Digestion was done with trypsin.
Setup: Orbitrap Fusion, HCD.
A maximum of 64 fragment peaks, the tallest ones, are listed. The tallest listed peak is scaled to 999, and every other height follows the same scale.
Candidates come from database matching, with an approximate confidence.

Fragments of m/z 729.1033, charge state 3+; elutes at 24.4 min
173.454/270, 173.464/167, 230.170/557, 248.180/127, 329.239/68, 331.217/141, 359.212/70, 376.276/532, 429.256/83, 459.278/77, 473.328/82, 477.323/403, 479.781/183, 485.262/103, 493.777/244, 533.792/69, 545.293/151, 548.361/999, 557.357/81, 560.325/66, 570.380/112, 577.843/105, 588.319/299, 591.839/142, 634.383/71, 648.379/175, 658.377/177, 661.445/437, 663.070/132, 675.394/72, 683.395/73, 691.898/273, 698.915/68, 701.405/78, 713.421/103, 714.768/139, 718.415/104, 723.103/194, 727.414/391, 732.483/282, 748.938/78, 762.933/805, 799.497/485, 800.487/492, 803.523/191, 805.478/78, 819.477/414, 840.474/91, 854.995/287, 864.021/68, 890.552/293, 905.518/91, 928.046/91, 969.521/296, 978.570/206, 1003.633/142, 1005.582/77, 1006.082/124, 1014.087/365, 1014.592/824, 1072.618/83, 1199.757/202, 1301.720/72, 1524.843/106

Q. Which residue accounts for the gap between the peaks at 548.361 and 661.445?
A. The difference is 113.084, which corresponds to leucine or isoleucine (L/I), residue mass 113.084.

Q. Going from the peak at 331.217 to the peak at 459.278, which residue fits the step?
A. Measured gap 128.061 versus residue mass 128.059: a match to glutamine (Q).

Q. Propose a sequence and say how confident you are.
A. {"[+229.1629]-TQELREPVLSAAIATK[+229.1629]": "very high"}

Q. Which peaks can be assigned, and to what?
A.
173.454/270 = none, 173.464/167 = none, 230.170/557 = cleaved tag, 248.180/127 = none, 329.239/68 = none, 331.217/141 = b1, 359.212/70 = none, 376.276/532 = y1, 429.256/83 = b5 2+, 459.278/77 = b2, 473.328/82 = none, 477.323/403 = y2, 479.781/183 = none, 485.262/103 = b6-NH3 2+, 493.777/244 = b6 2+, 533.792/69 = b7-NH3 2+, 545.293/151 = none, 548.361/999 = y3, 557.357/81 = none, 560.325/66 = a3, 570.380/112 = none, 577.843/105 = none, 588.319/299 = b3, 591.839/142 = b8 2+, 634.383/71 = none, 648.379/175 = b9 2+, 658.377/177 = none, 661.445/437 = y4, 663.070/132 = none, 675.394/72 = none, 683.395/73 = b4-H2O, 691.898/273 = b10 2+, 698.915/68 = none, 701.405/78 = b4, 713.421/103 = none, 714.768/139 = none, 718.415/104 = b11-H2O 2+, 723.103/194 = precursor-H2O 3+, 727.414/391 = b11 2+, 732.483/282 = y5, 748.938/78 = none, 762.933/805 = b12 2+, 799.497/485 = y13 2+, 800.487/492 = none, 803.523/191 = y6, 805.478/78 = none, 819.477/414 = b13 2+, 840.474/91 = b5-NH3, 854.995/287 = b14 2+, 864.021/68 = y14 2+, 890.552/293 = y7, 905.518/91 = b15 2+, 928.046/91 = y15 2+, 969.521/296 = b6-NH3, 978.570/206 = none, 1003.633/142 = y8, 1005.582/77 = none, 1006.082/124 = none, 1014.087/365 = none, 1014.592/824 = none, 1072.618/83 = none, 1199.757/202 = y10, 1301.720/72 = none, 1524.843/106 = none

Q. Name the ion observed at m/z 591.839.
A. The peak at m/z 591.839 comes from b8 2+, that is, the first 8 residues (TQELREPV), charge 2+.